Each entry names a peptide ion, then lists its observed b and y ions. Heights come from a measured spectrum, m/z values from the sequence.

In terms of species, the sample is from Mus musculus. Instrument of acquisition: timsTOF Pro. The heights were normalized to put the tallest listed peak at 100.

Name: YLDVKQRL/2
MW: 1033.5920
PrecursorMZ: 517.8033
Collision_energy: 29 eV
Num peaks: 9
392.182 30 b3
416.262 23 y3
491.250 3 b4
544.357 56 y4
619.345 2 b5
643.425 48 y5
747.404 7 b6
758.452 100 y6
871.536 26 y7

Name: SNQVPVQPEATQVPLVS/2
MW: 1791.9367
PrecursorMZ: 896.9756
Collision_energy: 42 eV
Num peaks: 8
330.141 84 b3
415.255 100 y4
429.209 90 b4
514.324 60 y5
526.262 54 b5
625.330 93 b6
753.389 59 b7
1040.562 39 y10

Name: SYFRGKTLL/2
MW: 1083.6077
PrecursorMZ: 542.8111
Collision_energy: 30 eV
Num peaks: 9
346.234 38 y3
531.350 60 y5
554.272 50 b4
687.451 69 y6
739.389 73 b6
834.520 92 y7
840.436 100 b7
953.520 58 b8
997.583 81 y8

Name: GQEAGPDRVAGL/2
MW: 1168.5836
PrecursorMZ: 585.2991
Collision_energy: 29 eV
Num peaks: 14
315.130 100 b3
386.167 49 b4
443.188 62 b5
515.330 25 y5
630.357 29 y6
655.268 18 b7
727.410 68 y7
784.431 92 y8
811.369 24 b8
855.468 61 y9
910.438 51 b9
981.475 58 b10
984.511 66 y10
1038.496 48 b11

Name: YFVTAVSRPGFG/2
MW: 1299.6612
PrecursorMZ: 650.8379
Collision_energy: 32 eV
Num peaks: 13
311.139 83 b2
377.182 25 y4
410.207 48 b3
511.255 31 b4
533.283 56 y5
582.292 62 b5
620.315 96 y6
681.361 32 b6
719.383 98 y7
790.421 93 y8
891.468 100 y9
924.494 34 b8
990.537 64 y10

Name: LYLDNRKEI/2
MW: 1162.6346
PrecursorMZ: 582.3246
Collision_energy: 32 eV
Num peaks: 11
389.239 17 y3
390.239 10 b3
505.266 11 b4
545.341 30 y4
659.383 47 y5
774.410 100 y6
775.410 33 b6
887.495 92 y7
903.505 15 b7
1032.547 12 b8
1050.558 26 y8

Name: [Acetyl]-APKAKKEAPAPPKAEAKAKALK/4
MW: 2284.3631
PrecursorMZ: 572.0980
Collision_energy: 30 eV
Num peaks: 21
331.234 45 y3
429.774 89 y8++
459.329 55 y4
465.293 100 y9++
517.803 57 b10++
529.340 57 y10++
530.366 22 y5
566.330 41 b11++
577.866 44 y11++
626.393 40 y12++
658.461 46 y6
661.911 88 y13++
710.438 80 y14++
729.498 49 y7
745.956 93 y15++
778.943 69 b15++
810.478 62 y16++
858.541 36 y8
874.525 43 y17++
929.578 21 y9
1057.673 44 y10

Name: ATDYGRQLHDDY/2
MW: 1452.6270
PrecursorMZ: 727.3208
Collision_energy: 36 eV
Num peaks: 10
451.182 100 b4
508.204 30 b5
549.194 36 y4
662.278 24 y5
664.305 68 b6
790.337 73 y6
792.363 27 b7
905.448 65 b8
1003.459 38 y8
1042.506 81 b9

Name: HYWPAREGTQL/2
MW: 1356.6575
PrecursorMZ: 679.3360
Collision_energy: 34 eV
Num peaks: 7
301.130 95 b2
487.209 100 b3
703.373 71 y6
774.410 23 y7
871.463 28 y8
997.464 37 b8
1057.542 72 y9

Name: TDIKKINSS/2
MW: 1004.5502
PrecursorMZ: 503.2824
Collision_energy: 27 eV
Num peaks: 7
548.304 100 y5
586.356 52 b5
676.399 92 y6
699.440 37 b6
789.483 83 y7
813.483 58 b7
904.510 74 y8